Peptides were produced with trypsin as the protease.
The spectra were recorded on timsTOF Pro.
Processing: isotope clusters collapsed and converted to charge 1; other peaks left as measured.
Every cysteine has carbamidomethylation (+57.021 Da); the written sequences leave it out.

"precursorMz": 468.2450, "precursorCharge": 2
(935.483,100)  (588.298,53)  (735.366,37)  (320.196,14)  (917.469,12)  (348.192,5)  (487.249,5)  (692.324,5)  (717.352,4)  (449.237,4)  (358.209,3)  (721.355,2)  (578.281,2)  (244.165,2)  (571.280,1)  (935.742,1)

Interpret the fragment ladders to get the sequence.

The 2+ precursor at m/z 468.2450 corresponds to a neutral mass of 934.475 Da.

The y ions, taken from the C-terminus, build up from water plus a proton (19.018):
y2 244.165: +225.147 = tentatively K + P, order unknown
y3 358.209: +114.044 = N
y4 487.249: +129.040 = E
y5 588.298: +101.049 = T
y6 735.366: +147.068 = F
The last y ion falls 200.12 short of MH+, which corresponds to tentatively L/I + S, or T + V, order unknown

Series: b; read from: N-terminus; start: a proton (1.007):
b 348.192: +347.185 = an unassigned stretch
b 449.237: +101.045 = T
b 578.281: +129.044 = E
b 692.324: +114.043 = N
End of the b ladder to MH+ - H2O: 225.15 = tentatively K + P, order unknown

Together the steps give (200.12 Da)FTEN(225.147 Da), with each open stretch written as its mass.

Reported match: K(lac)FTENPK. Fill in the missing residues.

Gap 200.12 -> K(lac) (200.116)
Gap 225.147 -> PK (225.148)
Calculated mass 934.476 Da; observed 934.475 Da.

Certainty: high, 90%
Fragment annotation: 244.165 -> y2 +PK, 358.209 -> y3 +N, 487.249 -> y4 +E, 588.298 -> y5 +T, 735.366 -> y6 +F, 348.192 -> b2 +K(lac)F, 449.237 -> b3 +T, 578.281 -> b4 +E, 692.324 -> b5 +N, 717.352 -> y6-H2O, 320.196 -> a2, 935.483 -> precursor